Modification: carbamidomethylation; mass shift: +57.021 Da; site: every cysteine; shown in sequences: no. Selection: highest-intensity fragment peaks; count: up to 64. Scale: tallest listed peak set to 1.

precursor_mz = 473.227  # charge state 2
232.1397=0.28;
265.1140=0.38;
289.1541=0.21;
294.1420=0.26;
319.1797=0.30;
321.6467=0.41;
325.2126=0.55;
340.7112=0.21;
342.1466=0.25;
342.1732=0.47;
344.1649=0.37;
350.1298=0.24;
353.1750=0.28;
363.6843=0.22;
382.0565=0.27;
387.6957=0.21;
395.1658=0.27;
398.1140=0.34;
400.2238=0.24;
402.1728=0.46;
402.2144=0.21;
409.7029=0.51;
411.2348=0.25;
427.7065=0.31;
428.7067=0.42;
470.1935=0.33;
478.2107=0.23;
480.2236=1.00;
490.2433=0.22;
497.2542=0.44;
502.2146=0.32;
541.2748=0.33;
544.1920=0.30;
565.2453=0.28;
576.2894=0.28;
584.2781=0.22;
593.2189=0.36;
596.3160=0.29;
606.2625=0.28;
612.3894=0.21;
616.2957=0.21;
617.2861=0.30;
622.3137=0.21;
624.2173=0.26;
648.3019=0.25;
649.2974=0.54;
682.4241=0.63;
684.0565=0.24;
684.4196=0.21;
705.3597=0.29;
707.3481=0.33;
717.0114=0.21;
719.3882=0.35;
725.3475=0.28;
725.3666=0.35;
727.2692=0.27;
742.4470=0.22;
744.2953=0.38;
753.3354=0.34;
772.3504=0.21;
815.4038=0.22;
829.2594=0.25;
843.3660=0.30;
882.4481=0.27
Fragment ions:
232.14,y(2)
289.15,y(3)
497.25,y(5)
596.32,y(6)
725.37,y(7)
350.13,b(3)
480.22,y(5)-NH3
707.35,y(7)-H2O
753.34,b(8)-H2O
Match: GYEVAHGGR
Reliability: 0.95
Also possible: nothing close
PTMs: none | Matched intensity: 17% | Backbone bonds with an ion: 5 of 8 | Measured neutral mass: 944.439 Da | Termini: one end was not made by the enzyme | Order taken from the database: G1-Y2, A5-H6, G8-R9

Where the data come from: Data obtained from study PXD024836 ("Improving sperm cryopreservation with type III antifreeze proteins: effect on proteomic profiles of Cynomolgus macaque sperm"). Experimental condition: organism: Macaca fascicularis; material: sperm. enzyme=trypsin. The instrument was timsTOF Pro.